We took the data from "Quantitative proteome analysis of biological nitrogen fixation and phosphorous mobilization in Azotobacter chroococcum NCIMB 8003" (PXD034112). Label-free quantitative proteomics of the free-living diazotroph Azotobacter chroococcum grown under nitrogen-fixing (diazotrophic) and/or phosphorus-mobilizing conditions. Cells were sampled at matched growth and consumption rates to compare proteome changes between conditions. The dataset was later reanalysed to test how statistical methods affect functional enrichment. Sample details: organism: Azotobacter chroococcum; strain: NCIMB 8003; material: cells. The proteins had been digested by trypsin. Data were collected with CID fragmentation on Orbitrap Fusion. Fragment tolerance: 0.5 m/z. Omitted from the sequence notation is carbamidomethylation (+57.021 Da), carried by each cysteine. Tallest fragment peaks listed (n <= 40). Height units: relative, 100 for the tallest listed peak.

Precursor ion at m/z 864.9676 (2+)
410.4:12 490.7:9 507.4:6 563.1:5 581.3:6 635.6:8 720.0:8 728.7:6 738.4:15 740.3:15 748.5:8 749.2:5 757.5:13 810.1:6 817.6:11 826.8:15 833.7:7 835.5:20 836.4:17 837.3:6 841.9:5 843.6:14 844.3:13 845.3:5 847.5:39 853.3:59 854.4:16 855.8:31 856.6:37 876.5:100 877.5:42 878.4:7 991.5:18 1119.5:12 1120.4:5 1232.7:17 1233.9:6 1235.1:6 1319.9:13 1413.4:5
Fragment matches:
b4: 410.4
y12-H2O++: 720.0
y12++: 728.7
b7: 738.4
y13-H2O++: 748.5
y13++: 757.5
b8-H2O: 835.5
b8: 853.3
b8 isotope: 854.4
parent-H2O++: 855.8
y7: 876.5
y7 isotope: 877.5
y8: 991.5
y9: 1119.5
y9 isotope: 1120.4
y10: 1232.7
Match: SKGHSLQDPYLNTLR
Confidence: 99%
Other possibilities: none
Monoisotopic mass: 1727.8955 Da | Mass error: +14.5 ppm | Bonds covered: 7 of 14 | Neutral mass: 1727.921 Da